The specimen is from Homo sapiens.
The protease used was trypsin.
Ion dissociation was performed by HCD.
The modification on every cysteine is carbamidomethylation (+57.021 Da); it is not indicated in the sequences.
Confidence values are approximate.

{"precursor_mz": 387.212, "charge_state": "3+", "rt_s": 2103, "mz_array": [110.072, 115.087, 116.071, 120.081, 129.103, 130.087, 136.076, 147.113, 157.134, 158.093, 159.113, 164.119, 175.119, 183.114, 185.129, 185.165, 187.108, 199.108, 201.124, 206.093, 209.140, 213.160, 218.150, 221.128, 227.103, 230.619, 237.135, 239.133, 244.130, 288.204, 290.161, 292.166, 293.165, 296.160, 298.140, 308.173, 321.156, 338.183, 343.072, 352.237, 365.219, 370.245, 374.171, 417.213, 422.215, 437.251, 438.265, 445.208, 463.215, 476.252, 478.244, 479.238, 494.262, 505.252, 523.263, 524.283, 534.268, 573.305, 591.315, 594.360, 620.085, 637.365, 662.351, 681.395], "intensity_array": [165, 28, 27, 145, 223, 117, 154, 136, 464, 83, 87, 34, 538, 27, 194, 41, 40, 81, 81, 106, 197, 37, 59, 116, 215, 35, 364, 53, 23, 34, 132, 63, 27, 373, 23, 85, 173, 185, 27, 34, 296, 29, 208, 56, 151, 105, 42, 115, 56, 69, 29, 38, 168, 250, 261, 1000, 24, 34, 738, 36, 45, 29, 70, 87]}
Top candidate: HVANTLSVYR, probability 99%
Formula: C51H82N16O15
Matched intensity: 46%
Organism: Homo sapiens
Neutral mass: 1158.614 Da
Fragment annotation:
y1 +R	175.119
y2 +Y	338.183
y3 +V	437.251
y4 +S	524.283
y5 +L	637.365
b2 +HV	237.135
b3 +A	308.173
b4 +N	422.215
b5 +T	523.263
y1-NH3	158.093
y2-NH3	321.156
b3-H2O	290.161
b5-H2O	505.252
a2	209.140
internal SV-CO	159.113
internal LS-H2O	183.114
internal SV	187.108
internal LS	201.124
imm(H)	110.072
imm(Y)	136.076